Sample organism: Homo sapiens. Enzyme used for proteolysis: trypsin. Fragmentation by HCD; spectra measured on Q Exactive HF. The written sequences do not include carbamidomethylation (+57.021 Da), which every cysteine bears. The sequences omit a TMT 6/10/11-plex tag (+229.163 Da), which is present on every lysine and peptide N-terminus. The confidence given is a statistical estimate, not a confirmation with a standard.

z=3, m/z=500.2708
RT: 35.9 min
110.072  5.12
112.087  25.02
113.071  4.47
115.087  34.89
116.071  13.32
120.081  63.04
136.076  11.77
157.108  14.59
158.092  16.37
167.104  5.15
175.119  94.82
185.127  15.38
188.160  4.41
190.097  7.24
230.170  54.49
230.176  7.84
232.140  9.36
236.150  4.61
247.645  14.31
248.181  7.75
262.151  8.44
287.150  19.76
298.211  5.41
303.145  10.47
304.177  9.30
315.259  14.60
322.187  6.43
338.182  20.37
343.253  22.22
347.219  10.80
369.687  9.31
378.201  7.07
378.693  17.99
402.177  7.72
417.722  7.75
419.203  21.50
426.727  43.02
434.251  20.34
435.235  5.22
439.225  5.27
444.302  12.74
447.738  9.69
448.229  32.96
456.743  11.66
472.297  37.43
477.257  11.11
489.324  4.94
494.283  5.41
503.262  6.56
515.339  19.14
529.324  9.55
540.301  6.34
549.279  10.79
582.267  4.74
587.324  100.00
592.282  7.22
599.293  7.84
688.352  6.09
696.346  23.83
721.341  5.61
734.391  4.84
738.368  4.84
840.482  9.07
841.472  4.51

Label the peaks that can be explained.
y1+ at 175.119; y3+ at 494.283; y3++ at 247.645; y6++ at 456.743; b1+ at 343.253; b2+ at 472.297; b3+ at 587.324; b4+ at 734.391; b6++ at 503.262; y1-H2O+ at 157.108; y1-NH3+ at 158.092; y3-NH3+ at 477.257; y4-NH3+ at 592.282; y6-H2O++ at 447.738; y6-NH3++ at 448.229; a1+ at 315.259; a2+ at 444.302; int(FR) at 304.177; int(DFR) at 419.203; int(FRDY) at 582.267; imm(R-NH3) at 112.087; imm(F) at 120.081; imm(Y) at 136.076; tag ion at 230.170

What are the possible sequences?
LEDFRDYRR (99%)

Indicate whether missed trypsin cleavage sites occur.
The number of missed sites is 2: after R5 and R8.

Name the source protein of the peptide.
Alpha-actinin-1 (ACTN1, P12814), residues 313 to 321; it is shared, with other genes numbering 3.

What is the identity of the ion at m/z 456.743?
mz=456.743; ion=y6++; description=the last 6 residues (FRDYRR), charge 2+